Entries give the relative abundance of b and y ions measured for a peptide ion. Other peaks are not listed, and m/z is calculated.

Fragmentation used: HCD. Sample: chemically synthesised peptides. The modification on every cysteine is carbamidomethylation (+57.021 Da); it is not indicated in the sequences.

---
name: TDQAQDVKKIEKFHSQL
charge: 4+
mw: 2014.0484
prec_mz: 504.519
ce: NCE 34
mz: [132.102,217.082,260.160,345.140,347.193,416.178,452.938,462.253,484.251,491.280,501.274,533.967,556.962,557.646,565.322,585.972,600.332,628.828,629.369,631.320,638.674,678.904,736.417,759.415,800.446,835.965,888.457,1001.541,1129.636,1257.731]
intensity: [73,100,14,26,16,12,6,19,27,7,12,9,16,29,23,10,12,6,22,22,14,29,36,23,22,72,30,25,15,5]
assignment: ["y1","b2","y2","b3","y3","b4","y11+++","b12+++","y4","y12+++","y8++","y13+++","b14+++","y14+++","y9++","b15+++","y15+++","b11++","y10++","y5","y16+++","y11++","y12++","y6","y13++","y14++","y7","y8","y9","y10"]

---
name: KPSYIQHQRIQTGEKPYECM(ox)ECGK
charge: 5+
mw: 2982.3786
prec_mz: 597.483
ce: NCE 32
mz: [147.113,157.097,204.134,226.155,295.171,364.165,380.209,400.640,460.590,476.250,491.759,493.208,546.693,556.294,589.334,595.220,640.243,659.267,667.966,710.652,717.393,756.338,782.055,799.024,802.823,831.067,833.937,836.719,891.074,920.084,929.316,1092.380,1189.432]
intensity: [31,43,53,21,5,67,6,10,6,43,6,27,8,18,58,71,18,10,22,51,28,100,13,58,12,9,53,30,26,38,35,16,47]
assignment: ["y1","b3++","y2","b2","b5++","y3","b9+++","y6++","b11+++","b4","b8++","y4","y8++","b14+++","b5","y9++","y5","y10++","y16+++","y17+++","b6","y18+++","b19+++","y19+++","y13++","b20+++","b14++","y20+++","y21+++","y22+++","y7","y8","y9"]

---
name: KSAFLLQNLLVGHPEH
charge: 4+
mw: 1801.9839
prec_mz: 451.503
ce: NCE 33
mz: [156.077,216.134,260.119,285.119,287.171,288.630,330.708,338.164,382.172,394.706,434.240,451.248,451.758,508.270,519.231,547.324,572.299,576.253,660.408,675.321,788.405,901.489,902.509,1015.532]
intensity: [100,2,3,3,4,7,1,12,56,15,21,13,5,5,3,58,2,32,14,26,14,2,4,1]
assignment: ["y1","b2","y4++","y2","b3","y5++","b6++","y6++","y3","y7++","b4","y8++","b8++","y9++","y4","b5","y10++","y5","b6","y6","y7","y8","b8","y9"]

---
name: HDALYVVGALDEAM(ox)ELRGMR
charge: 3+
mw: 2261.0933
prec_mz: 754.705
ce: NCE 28
mz: [175.119,253.093,324.130,437.214,490.244,554.766,600.278,642.317,699.346,732.850,782.385,831.919,913.450,969.992,1005.511,1044.498,1063.024]
intensity: [13,100,46,47,12,22,25,5,26,34,48,52,62,25,80,5,55]
assignment: ["y1","b2","b3","b4","y8++","y9++","b5","b12++","b6","y13++","y14++","y15++","y16++","y17++","y18++","b19++","y19++"]

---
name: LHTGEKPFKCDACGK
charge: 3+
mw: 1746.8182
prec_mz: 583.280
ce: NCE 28
mz: [147.113,204.134,251.150,352.198,435.202,493.215,538.262,541.742,550.229,605.789,692.838,698.821,710.260,749.345,1082.476]
intensity: [4,9,66,5,9,6,6,6,17,6,4,22,5,100,9]
assignment: ["y1","y2","b2","b3","y4","y8++","b5","y9++","y5","y10++","b12++","y12++","y6","y13++","y9"]

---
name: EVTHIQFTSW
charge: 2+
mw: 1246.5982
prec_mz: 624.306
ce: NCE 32
mz: [205.097,229.118,292.129,330.166,354.687,393.177,428.222,467.225,478.745,540.245,580.309,708.367,855.436,956.484,1019.495,1043.516]
intensity: [100,2,92,1,2,3,1,45,1,2,49,51,34,13,2,8]
assignment: ["y1","b2","y2","b3","b6++","y3","b7++","b4","b8++","y4","b5","b6","b7","b8","y8","b9"]

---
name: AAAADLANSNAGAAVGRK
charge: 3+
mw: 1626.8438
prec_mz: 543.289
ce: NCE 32
mz: [143.081,147.113,214.119,265.674,285.156,301.193,329.703,360.235,365.222,400.183,422.243,459.304,465.759,513.267,522.781,530.341,558.299,601.378,614.841,658.399,672.355,707.873,729.437,743.392,778.911,843.480,930.512,1044.554,1115.592]
intensity: [100,16,63,2,12,2,3,21,3,11,5,13,14,10,44,18,100,6,57,35,97,76,14,81,11,13,15,17,8]
assignment: ["b2","y1","b3","y5++","b4","y6++","y7++","y3","y8++","b5","y9++","y4","y10++","b6","y11++","y5","y12++","y6","y13++","y7","y14++","y15++","y8","y16++","y17++","y9","y10","y11","y12"]

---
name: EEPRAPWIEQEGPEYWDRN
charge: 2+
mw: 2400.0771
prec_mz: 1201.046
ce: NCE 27
mz: [289.162,512.246,583.283,753.331,1036.448,1072.003,1108.542,1135.019,1136.525,1165.491,1293.549,1365.643,1648.760,1818.808,1889.845]
intensity: [17,3,4,5,8,100,5,8,17,1,3,6,2,2,2]
assignment: ["y2","b4","b5","y5","y8","y17++","b9","b18++","y18++","y9","y10","b11","b14","y14","y15"]